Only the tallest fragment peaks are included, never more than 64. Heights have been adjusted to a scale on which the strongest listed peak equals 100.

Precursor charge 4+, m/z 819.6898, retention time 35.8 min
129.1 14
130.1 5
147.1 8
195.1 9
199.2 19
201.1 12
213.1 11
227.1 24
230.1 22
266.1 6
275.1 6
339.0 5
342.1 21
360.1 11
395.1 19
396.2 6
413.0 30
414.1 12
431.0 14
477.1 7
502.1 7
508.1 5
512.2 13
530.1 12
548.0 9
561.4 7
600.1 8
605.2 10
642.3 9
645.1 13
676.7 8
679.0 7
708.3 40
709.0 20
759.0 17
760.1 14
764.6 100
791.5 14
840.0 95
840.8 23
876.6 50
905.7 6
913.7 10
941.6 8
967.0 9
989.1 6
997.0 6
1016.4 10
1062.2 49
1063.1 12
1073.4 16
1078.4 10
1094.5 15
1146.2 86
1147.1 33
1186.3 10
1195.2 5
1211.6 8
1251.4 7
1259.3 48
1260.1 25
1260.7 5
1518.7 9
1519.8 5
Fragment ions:
* 147.1 = y1 +K
* 275.1 = y2 +K
* 195.1 = y3^2 +N
* 1094.5 = y9
* 548.0 = y9^2
* 1518.7 = y13
* 1062.2 = y18^2
* 708.3 = y18^3
* 1146.2 = y20^2 +PA
* 764.6 = y20^3
* 1259.3 = y22^2 +PE
* 840.0 = y22^3
* 360.1 = b3 +ETE
* 431.0 = b4 +A
* 530.1 = b5 +V
* 129.1 = y1-18
* 213.1 = b2-18
* 342.1 = b3-18
* 413.0 = b4-18
* 512.2 = b5-18
* 414.1 = b4-18 13C
* 1519.8 = y13 13C
Call: ETEAVTQPEPAPEIHKPDIVPPRNQINKK
Probability correct: 90%
Other candidates: n/a
Modified residues: none
Molecular formula: C144H235N41O46
Precursor error: -0.3 ppm
Explained intensity: 54%
Cleavages seen: 11 of 28
Protein match: Y-box-binding protein 2-B (ybx2-b, P45441)
Residues: 8-36
Taxon: Xenopus laevis
Residues whose order the peaks leave open: E1-E3, T6-Q7, P8-E9, P10-A11, P12-K16, P17-V20, P21-I26

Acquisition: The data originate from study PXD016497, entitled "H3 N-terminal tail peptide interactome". Organism of origin: Xenopus laevis. Sample conditions: material: egg extract; extract: biotinylated H3.3 N-terminal tail peptide pull-down, streptavidin beads. Protease used: trypsin. The mass spectrometer used was Orbitrap Fusion, with HCD as the fragmentation method. Fragments were measured at unit resolution, so match them within 0.5 m/z.